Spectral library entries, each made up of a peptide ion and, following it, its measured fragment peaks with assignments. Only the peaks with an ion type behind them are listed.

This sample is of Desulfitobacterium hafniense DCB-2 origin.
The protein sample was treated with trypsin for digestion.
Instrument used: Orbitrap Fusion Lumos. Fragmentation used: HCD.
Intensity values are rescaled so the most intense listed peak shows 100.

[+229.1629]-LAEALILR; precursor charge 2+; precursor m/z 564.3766
112.088	3	immonium R-NH3
157.110	2	y1-H2O
157.135	3	AL-CO internal
158.094	11	y1-NH3
173.094	2	AE-CO internal
175.121	67	y1
185.130	4	AL internal
199.182	6	LI-CO internal
201.089	8	AE internal
227.177	5	LI internal
230.172	49	intact tag
271.179	20	y2-NH3
272.127	13	AEA internal
288.206	7	y2
298.215	4	ALI internal
314.174	5	EAL internal
315.262	15	a1
343.258	20	b1
384.264	6	y3-NH3
385.212	11	AEAL internal
386.300	3	a2
401.291	4	y3
414.296	13	b2
427.259	2	EALI internal
497.349	1	y4-NH3
514.376	4	y4
515.344	6	a3
543.339	42	b3
555.371	2	precursor-H2O(2+)
568.387	1	y5-NH3
585.413	28	y5
586.381	8	a4
614.377	88	b4
696.447	1	y6-H2O
699.466	13	a5
714.457	10	y6
727.461	100	b5
785.494	38	y7
812.552	4	a6
840.546	39	b6
953.634	3	b7
Posterior probability: 99%

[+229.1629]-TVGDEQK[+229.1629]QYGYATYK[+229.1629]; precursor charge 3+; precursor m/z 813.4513
136.077	7	immonium Y
230.172	100	intact tag
303.226	10	a1
331.221	22	b1
376.279	37	y1
402.296	5	a2
430.291	9	b2
486.329	2	QK[+229.1629] internal
487.313	3	b3
539.344	16	y2
602.340	28	b4
608.856	9	b7(2+)
640.393	16	y3
672.886	10	b8(2+)
703.388	4	a5
711.430	15	y4
731.384	12	b5
754.419	4	b9(2+)
782.930	7	b10(2+)
790.455	3	y9(2+)
831.447	3	a6
854.483	3	y10(2+)
859.443	9	b6
864.461	9	b11(2+)
874.495	7	y5
899.980	7	b12(2+)
919.006	6	y11(2+)
931.516	20	y6
941.504	2	b13-H2O(2+)
950.505	3	b13(2+)
1005.033	3	y13(2+)
1054.565	4	y14(2+)
1094.580	17	y7
1204.628	2	y8-H2O
1205.618	3	y8-NH3
1222.640	7	y8
Posterior probability: 99%

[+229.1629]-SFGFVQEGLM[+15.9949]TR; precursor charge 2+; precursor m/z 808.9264
101.072	4	immonium Q
112.088	4	immonium R-NH3
120.082	8	immonium F
158.094	15	y1-NH3
175.120	41	y1
230.172	89	intact tag
259.142	22	y2-NH3
276.169	16	y2
289.210	23	a1
297.122	3	QEG-H2O internal
315.133	7	QEG internal
317.205	34	b1
352.169	5	FGF internal
357.180	3	VQE internal
359.207	6	y3-CH4SO
436.279	21	a2
464.275	15	b2
472.289	3	y4-CH4SO
521.297	30	b3
529.314	35	y5-CH4SO
640.371	41	a4
658.358	7	y6-CH4SO
668.366	66	b4
739.440	18	a5
767.435	52	b5
776.926	100	precursor-CH4SO(2+)
786.416	13	y7-CH4SO
867.500	9	a6
885.486	12	y8-CH4SO
895.494	30	b6
996.542	7	a7
1024.538	20	b7
1032.554	7	y9-CH4SO
1081.560	33	b8
1089.577	29	y10-CH4SO
1166.649	10	a9
1194.645	7	b9
1236.647	24	y11-CH4SO
1323.677	23	b10-H2O
Posterior probability: 99%

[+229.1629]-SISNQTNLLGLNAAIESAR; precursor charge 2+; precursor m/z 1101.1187
158.094	29	y1-NH3
175.120	60	y1
230.172	100	intact tag
289.210	29	a1
317.205	97	b1
333.191	63	y3
402.296	59	a2
430.292	52	b2
517.322	29	b3
631.366	29	b4
717.397	23	y7
759.427	31	b5
974.518	49	b7
1001.543	45	y10
1087.601	32	b8
1114.633	31	y11
1115.632	41	y11 iso1
1341.753	31	y13
Posterior probability: 99%

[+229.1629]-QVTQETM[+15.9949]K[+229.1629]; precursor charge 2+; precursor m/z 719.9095
230.172	32	intact tag
330.237	12	a1
358.232	33	b1
376.279	9	y1
429.306	7	a2
457.302	16	b2
459.317	8	y2-CH4SO
530.355	1	a3
540.339	2	b3-H2O
558.350	10	b3
560.366	11	y3-CH4SO
624.365	1	y3
658.415	4	a4
668.399	2	b4-H2O
686.409	13	b4
687.909	100	precursor-CH4SO(2+)
753.408	1	y4
787.458	4	a5
815.453	13	b5
817.469	7	y5-CH4SO
881.468	1	y5
888.507	5	a6
898.492	1	b6-H2O
916.502	8	b6
918.517	18	y6-CH4SO
982.517	2	y6
999.541	3	b7-CH4SO
1017.584	14	y7-CH4SO
1081.580	1	y7
Posterior probability: 99%